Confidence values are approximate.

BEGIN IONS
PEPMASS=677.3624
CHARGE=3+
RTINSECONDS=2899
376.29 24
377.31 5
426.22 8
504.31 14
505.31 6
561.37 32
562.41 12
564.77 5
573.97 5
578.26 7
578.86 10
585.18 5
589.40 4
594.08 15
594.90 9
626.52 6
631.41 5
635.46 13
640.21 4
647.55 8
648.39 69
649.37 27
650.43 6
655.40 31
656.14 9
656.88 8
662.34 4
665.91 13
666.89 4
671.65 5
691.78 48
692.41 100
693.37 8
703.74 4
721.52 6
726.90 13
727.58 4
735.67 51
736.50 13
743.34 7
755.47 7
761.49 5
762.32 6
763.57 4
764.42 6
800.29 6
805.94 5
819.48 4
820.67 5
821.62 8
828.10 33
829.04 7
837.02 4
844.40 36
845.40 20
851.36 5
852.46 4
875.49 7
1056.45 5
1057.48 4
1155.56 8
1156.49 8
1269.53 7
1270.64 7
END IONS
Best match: (tmt)-GC(nem)EVTPDVNISGQK(tmt) 0.99
PTMs: a TMT 6/10/11-plex tag on the N-terminus, N-ethylmaleimide on C2 and a TMT 6/10/11-plex tag on K14 | Elemental formula: C81[13C]8H146N20[15N]2O29S | Calculated monoisotopic mass: 2029.0556 Da | Error: +4.8 ppm | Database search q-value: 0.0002 | From protein: Fermitin family homolog 2 (Fermt2, Q8CIB5) | Position in protein: 425-438 | Order taken from the database: G1-V4, P6-D7
Annotated peaks: 376.29 is y1 +K(tmt), 504.31 is y2 +Q, 561.37 is y3 +G, 648.39 is y4 +S, 761.49 is y5 +I, 875.49 is y6 +N, 594.08 is y9 2+ +PDV, 743.34 is b4, 844.40 is b5 +T, 1056.45 is b7 +PD, 1155.56 is b8 +V, 578.26 is b8 2+, 1269.53 is b9 +N, 691.78 is b10 2+ +I, 735.67 is b11 2+ +S, 828.10 is b13 2+ +GQ, 631.41 is y4-NH3, 1270.64 is y10-NH3, 635.46 is b9 2+ or y10-H2O 2+, 377.31 is y1 13C, 505.31 is y2 13C, 562.41 is y3 13C, 649.37 is y4 13C, 845.40 is b5 13C, 1057.48 is b7 13C

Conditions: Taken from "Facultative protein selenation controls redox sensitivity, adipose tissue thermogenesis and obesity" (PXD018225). The biological source of the sample is Mus musculus. Cleavage enzyme: trypsin. Measured on LTQ Orbitrap Velos (CID). Fragment m/z values are accurate only to about 0.5.